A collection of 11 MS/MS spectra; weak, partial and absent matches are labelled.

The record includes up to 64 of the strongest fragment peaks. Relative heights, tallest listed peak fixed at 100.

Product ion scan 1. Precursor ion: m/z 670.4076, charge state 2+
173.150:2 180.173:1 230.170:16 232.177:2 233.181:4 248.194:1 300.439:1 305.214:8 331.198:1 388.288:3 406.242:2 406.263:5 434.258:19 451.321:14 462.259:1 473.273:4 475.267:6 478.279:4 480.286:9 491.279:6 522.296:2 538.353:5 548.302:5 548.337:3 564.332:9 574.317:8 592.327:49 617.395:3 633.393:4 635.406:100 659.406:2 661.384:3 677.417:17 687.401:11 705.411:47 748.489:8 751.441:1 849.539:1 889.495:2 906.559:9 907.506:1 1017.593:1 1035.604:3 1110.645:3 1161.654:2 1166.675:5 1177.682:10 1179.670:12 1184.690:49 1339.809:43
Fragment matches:
305.214	intact tag
406.263	a1
434.258	b1
451.321	y1
473.273	b2-H2O
491.279	b2
538.353	y2
564.332	a3
574.317	b3-H2O
592.327	b3
617.395	y3-H2O
635.406	y3
677.417	a4
687.401	b4-H2O
705.411	b4
748.489	y4
849.539	y5
889.495	b6
906.559	y6
1339.809	precursor
Leading candidate: (tmtpro)-EGTIPSK(tmtpro) (confidence 98%)
Modified residues: a TMTpro tag on the N-terminus and a TMTpro tag on K7
Share of listed intensity explained: 70%
Bonds covered: 6 of 6
Cleavage: one end was not made by the enzyme

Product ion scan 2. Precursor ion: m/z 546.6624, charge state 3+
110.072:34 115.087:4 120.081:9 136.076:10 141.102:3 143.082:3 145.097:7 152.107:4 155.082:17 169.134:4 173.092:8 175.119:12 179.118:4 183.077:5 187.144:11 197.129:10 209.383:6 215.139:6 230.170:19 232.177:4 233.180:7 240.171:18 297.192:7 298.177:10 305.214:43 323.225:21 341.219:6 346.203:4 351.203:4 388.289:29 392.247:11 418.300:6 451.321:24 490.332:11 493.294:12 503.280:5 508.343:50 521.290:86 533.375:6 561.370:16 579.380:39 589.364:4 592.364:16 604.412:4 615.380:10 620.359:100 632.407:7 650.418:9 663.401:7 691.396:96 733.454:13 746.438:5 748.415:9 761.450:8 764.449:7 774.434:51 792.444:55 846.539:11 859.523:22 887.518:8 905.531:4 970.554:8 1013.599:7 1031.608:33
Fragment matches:
115.087	internal AA-CO
143.082	internal AA
145.097	internal AT-CO
155.082	internal T(-h2o)A
169.134	internal LT(-h2o)-CO
173.092	internal AT
179.118	internal LT(-h2o)-H2O
187.144	internal TL-CO
197.129	internal LT(-h2o)
215.139	internal TL
298.177	internal TLT(-h2o)
305.214	intact tag
392.247	b1
451.321	y1
490.332	y2-H2O
493.294	a2
503.280	b2-H2O
508.343	y2
521.290	b2
561.370	y3-H2O
579.380	y3
592.364	a3
620.359	b3
632.407	y4-H2O
650.418	y4
663.401	a4
691.396	b4
733.454	y5
764.449	a5
774.434	b5-H2O
792.444	b5
846.539	y6
887.518	b6-H2O
905.531	b6
970.554	b7-H2O
Leading candidate: (tmtpro)-SEVATLT(-h2o)AAGK(tmtpro) (confidence 90%)
Modified residues: a TMTpro tag on the N-terminus, dehydration on T7 and a TMTpro tag on K11
Share of listed intensity explained: 71%
Bonds covered: 10 of 10
Source protein: ATP synthase F(1) complex subunit gamma, mitochondrial (ATP5F1C, P36542)

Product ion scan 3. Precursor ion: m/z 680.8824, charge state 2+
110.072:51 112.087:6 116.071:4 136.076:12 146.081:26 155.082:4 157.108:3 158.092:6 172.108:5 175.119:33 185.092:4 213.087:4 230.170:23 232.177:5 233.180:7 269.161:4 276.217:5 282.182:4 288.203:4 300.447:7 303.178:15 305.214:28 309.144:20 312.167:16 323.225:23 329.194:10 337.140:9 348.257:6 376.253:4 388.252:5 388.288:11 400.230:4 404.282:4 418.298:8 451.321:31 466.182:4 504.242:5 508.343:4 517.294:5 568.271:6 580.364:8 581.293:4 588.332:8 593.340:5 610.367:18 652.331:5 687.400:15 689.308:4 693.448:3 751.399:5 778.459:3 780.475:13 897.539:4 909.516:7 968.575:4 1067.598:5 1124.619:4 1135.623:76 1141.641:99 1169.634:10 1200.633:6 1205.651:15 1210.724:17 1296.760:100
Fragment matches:
112.087	imm R-NH3
157.108	y1-H2O
158.092	y1-NH3
175.119	y1
305.214	intact tag
312.167	y3-NH3
329.194	y3
400.230	y4
517.294	b2-CH4SO
581.293	b2
588.332	b3-CH4SO
593.340	y6-NH3
610.367	y6
652.331	b3
687.400	b4-CH4SO
751.399	b4
780.475	y8
897.539	b6-CH4SO
909.516	y9
968.575	b7-CH4SO
Leading candidate: (tmtpro)-M(ox)EAVPLAPGR (confidence 90%)
Modified residues: a TMTpro tag on the N-terminus and oxidation on M1
Share of listed intensity explained: 23%
Bonds covered: 7 of 9
Source protein: Acyl-CoA synthetase short-chain family member 3, mitochondrial (ACSS3, Q9H6R3)
Cleavage: one end was not made by the enzyme

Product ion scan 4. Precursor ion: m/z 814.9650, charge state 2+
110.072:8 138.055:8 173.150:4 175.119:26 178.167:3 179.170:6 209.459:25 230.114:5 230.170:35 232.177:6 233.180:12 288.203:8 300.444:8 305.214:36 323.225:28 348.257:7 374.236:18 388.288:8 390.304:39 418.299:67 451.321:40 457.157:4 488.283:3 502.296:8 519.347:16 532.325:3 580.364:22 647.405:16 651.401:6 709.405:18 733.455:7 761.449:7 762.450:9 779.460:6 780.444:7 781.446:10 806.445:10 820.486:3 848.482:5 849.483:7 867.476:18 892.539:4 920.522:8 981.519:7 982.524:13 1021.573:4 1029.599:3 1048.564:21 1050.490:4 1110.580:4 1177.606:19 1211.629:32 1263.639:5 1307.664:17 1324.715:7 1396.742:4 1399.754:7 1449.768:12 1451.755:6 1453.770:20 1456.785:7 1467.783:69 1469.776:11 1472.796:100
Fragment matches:
305.214	intact tag
390.304	a1
418.299	b1
451.321	y1
519.347	b2
580.364	y2
647.405	b3
709.405	y3
733.455	a4
761.449	b4
762.450	b4 isotope
780.444	y4
781.446	y4 isotope
820.486	a5
848.482	b5
849.483	b5 isotope
867.476	y5
981.519	y6
982.524	y6 isotope
1048.564	b7
1177.606	b8
Leading candidate: (tmtpro)-ITQNSAEEK(tmtpro) isolated at M+1 (confidence 99%)
Modified residues: a TMTpro tag on the N-terminus and a TMTpro tag on K9
Share of listed intensity explained: 40%
Bonds covered: 8 of 8
Source protein: Microtubule-associated serine/threonine-protein kinase 4 (MAST4, O15021)

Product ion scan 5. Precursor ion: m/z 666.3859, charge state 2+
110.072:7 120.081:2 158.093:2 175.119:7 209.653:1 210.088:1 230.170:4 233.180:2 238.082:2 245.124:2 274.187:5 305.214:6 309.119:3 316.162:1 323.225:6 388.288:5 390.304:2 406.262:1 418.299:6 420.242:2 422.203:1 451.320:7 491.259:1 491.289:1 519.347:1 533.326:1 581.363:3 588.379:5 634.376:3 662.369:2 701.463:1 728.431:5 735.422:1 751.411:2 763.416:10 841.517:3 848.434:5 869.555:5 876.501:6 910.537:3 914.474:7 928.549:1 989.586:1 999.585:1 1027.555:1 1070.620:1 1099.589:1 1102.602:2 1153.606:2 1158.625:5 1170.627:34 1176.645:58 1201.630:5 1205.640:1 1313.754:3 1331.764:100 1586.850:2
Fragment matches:
120.081	imm F
158.093	y1-NH3
175.119	y1
245.124	y2-NH3
305.214	intact tag
316.162	y3-NH3
390.304	a1
418.299	b1
491.259	y5
581.363	b2
728.431	b3
751.411	y7
841.517	b4
910.537	b5-H2O
914.474	y8
928.549	b5
999.585	b6
1070.620	b7
1331.764	precursor
Leading candidate: (tmtpro)-LYFLSAASR (confidence 90%)
Modified residues: a TMTpro tag on the N-terminus
Share of listed intensity explained: 43%
Bonds covered: 8 of 8
Source protein: Ryanodine receptor 2 (RYR2, Q92736)

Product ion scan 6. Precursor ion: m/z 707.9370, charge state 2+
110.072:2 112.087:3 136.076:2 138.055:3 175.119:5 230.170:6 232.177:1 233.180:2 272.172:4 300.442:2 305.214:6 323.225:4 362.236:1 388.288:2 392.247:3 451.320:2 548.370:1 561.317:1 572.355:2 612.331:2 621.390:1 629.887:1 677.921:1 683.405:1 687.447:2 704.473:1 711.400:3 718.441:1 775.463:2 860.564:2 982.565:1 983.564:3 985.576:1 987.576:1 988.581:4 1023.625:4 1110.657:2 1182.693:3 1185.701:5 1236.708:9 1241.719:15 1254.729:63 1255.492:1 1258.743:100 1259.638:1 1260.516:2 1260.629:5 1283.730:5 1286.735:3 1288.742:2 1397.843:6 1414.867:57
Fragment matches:
112.087	imm R-NH3
136.076	imm Y
175.119	y1
272.172	y2
305.214	intact tag
392.247	b1
572.355	b5++
612.331	b3
683.405	a4
687.447	y3-NH3
704.473	y3
711.400	b4
860.564	y5
1023.625	y6
1414.867	precursor
Leading candidate: (tmtpro)-SYGVK(tmtpro)PR (confidence 85%)
Modified residues: a TMTpro tag on the N-terminus and a TMTpro tag on K5
Share of listed intensity explained: 27%
Bonds covered: 6 of 6
Source protein: Complement factor B (CFB, P00751)
Cleavage: one end was not made by the enzyme

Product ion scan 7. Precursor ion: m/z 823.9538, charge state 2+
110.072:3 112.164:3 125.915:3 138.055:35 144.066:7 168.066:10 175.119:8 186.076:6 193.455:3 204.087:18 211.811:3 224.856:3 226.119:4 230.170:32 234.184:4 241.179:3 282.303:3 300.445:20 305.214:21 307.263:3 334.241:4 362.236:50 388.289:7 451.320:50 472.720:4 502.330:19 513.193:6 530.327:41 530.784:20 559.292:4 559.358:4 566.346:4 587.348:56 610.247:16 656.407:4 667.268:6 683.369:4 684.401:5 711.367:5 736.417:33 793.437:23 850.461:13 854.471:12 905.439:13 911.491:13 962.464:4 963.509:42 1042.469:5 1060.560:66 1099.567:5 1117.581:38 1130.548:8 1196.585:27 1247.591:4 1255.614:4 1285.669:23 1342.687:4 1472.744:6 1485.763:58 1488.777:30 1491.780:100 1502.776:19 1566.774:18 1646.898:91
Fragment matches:
226.119	internal PAG
305.214	intact tag
334.241	a1
362.236	b1
451.320	y1
502.330	a3
513.193	internal P(ox)GGP(ox)GD
530.327	b3
530.784	y8++
559.292	y9++
566.346	y2
587.348	b4
656.407	a5
684.401	b5
736.417	y4
793.437	y5
850.461	y6
854.471	b7
911.491	b8
963.509	y7
1060.560	y8
1099.567	y9-H2O
1117.581	y9
1196.585	b11
1285.669	y11
1646.898	precursor
Leading candidate: (tmtpro)-GPAGPP(ox)GGP(ox)GDK(tmtpro) (confidence 75%)

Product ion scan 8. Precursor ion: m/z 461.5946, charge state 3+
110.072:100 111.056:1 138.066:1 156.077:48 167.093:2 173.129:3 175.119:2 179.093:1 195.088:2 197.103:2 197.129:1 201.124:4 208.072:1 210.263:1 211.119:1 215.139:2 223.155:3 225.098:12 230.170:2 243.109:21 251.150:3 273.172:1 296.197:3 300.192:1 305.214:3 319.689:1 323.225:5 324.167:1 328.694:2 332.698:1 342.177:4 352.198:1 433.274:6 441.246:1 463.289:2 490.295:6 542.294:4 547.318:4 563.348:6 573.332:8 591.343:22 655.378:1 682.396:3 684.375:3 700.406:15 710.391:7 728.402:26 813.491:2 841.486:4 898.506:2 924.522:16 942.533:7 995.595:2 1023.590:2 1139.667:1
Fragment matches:
110.072	imm H
138.066	y1-H2O
156.077	y1
173.129	internal TV-CO
197.129	internal IT-H2O
201.124	internal TV
215.139	internal IT
223.155	internal HI-CO
225.098	y2-H2O
243.109	y2
251.150	internal HI
300.192	internal TVV
305.214	intact tag
324.167	y3-H2O
342.177	y3
352.198	internal THI
433.274	b1
441.246	y4
490.295	b2
542.294	y5
563.348	a3
573.332	b3-H2O
591.343	b3
655.378	y6
700.406	a4
710.391	b4-H2O
728.402	b4
813.491	a5
841.486	b5
924.522	b6-H2O
942.533	b6
1023.590	b7-H2O
Leading candidate: (tmtpro)-QGTHITVVSH (confidence 99%)
Modified residues: a TMTpro tag on the N-terminus
Share of listed intensity explained: 88%
Bonds covered: 9 of 9
Source protein: Pyruvate dehydrogenase E1 component subunit beta, mitochondrial (PDHB, P11177)
Cleavage: one end was not made by the enzyme

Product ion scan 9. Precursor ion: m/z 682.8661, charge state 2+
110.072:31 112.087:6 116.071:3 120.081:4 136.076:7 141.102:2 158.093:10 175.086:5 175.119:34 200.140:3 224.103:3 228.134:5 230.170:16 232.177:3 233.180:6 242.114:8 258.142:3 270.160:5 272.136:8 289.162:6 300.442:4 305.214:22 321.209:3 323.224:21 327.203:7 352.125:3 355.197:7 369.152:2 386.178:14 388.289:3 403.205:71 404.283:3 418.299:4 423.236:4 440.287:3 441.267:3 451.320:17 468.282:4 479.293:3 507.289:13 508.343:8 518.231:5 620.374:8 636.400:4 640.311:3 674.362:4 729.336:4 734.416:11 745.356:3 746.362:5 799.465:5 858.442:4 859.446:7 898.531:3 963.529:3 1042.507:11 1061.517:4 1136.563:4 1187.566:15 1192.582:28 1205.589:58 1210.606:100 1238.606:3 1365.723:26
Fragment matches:
112.087	imm R-NH3
158.093	y1-NH3
175.119	y1
272.136	y2-NH3
289.162	y2
305.214	intact tag
386.178	y3-NH3
403.205	y3
479.293	a1
507.289	b1
518.231	y4
620.374	b2
734.416	b3
745.356	y6
858.442	y7
Leading candidate: (tmtpro)-W(ox)INLDNNR (confidence 90%)
Modified residues: a TMTpro tag on the N-terminus and oxidation on W1
Share of listed intensity explained: 31%
Bonds covered: 7 of 7
Source protein: Prolargin (PRELP, P51888)

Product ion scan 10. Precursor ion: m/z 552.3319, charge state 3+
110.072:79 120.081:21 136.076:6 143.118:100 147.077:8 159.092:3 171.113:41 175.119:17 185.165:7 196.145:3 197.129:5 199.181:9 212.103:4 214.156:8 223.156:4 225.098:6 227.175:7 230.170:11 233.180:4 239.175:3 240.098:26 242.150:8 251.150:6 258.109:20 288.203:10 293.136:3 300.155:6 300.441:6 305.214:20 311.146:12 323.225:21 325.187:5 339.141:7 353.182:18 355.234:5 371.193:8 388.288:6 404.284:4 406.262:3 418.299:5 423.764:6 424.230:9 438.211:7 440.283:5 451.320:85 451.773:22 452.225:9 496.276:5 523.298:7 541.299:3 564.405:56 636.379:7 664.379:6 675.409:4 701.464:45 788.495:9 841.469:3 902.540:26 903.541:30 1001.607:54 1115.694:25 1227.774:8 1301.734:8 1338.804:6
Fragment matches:
110.072	imm H
143.118	a2
171.113	b2
199.181	internal LL-CO
214.156	internal QL-CO
223.156	internal HL-CO
225.098	internal SH
227.175	internal LL
240.098	internal EQ-H2O
242.150	internal QL
251.150	internal HL
258.109	internal EQ
300.155	b3
305.214	intact tag
339.141	internal GGSH
353.182	internal LEQ-H2O
355.234	internal QLL
371.193	internal LEQ
451.320	y1
451.773	y6++
541.299	b5
564.405	y2
701.464	y3
788.495	y4
902.540	y6
903.541	y6 isotope
1001.607	y7
1227.774	y9
1338.804	y10-NH3
Leading candidate: GLEQLLVGGSHLK(tmtpro) (confidence 99%)
Modified residues: a TMTpro tag on K13
Share of listed intensity explained: 73%
Bonds covered: 10 of 12
Source protein: Collagen alpha-1(VI) chain (COL6A1, P12109)

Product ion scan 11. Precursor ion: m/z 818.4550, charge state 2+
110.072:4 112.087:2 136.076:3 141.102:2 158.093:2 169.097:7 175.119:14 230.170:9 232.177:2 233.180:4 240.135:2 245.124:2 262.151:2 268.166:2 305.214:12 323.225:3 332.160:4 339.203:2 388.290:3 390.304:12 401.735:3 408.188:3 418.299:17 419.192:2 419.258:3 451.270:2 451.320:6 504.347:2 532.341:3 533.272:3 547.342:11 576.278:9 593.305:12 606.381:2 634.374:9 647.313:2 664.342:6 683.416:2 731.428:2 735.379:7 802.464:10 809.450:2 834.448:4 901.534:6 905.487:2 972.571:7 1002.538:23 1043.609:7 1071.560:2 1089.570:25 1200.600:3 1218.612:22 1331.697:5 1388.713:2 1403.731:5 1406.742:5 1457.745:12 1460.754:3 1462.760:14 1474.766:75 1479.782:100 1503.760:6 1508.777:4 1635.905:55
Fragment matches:
112.087	imm R-NH3
136.076	imm Y
158.093	y1-NH3
175.119	y1
240.135	internal AAP
245.124	y2-NH3
262.151	y2
268.166	internal PAV
305.214	intact tag
332.160	internal PAY
339.203	internal PAVA
390.304	a1
408.188	y3-NH3
418.299	b1
419.192	internal PAYS
547.342	b2
576.278	y5-NH3
593.305	y5
606.381	a3
634.374	b3
647.313	y6-NH3
664.342	y6
731.428	b4
735.379	y7
802.464	b5
809.450	precursor-H2O++
834.448	y8
901.534	b6
905.487	y9
972.571	b7
1002.538	y10
1043.609	b8
1071.560	y11-H2O
1089.570	y11
1200.600	y12-H2O
1218.612	y12
1635.905	precursor
Leading candidate: (tmtpro)-IESPAVAAPAYSR (confidence 99%)
Modified residues: a TMTpro tag on the N-terminus
Share of listed intensity explained: 52%
Bonds covered: 10 of 12
Source protein: Heat shock protein beta-1 (HSPB1, P04792)
Cleavage: one end was not made by the enzyme

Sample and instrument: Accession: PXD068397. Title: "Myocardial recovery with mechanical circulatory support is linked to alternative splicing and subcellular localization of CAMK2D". Source species: Homo sapiens. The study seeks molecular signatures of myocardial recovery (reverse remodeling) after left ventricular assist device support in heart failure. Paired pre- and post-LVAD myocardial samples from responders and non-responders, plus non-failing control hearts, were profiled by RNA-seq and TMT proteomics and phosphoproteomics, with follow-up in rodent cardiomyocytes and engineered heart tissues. For digestion, trypsin was used. Spectrometer: Q Exactive HF-X. The peak lists were processed by MaxQuant, which moves fragments of known charge to their 1+ m/z.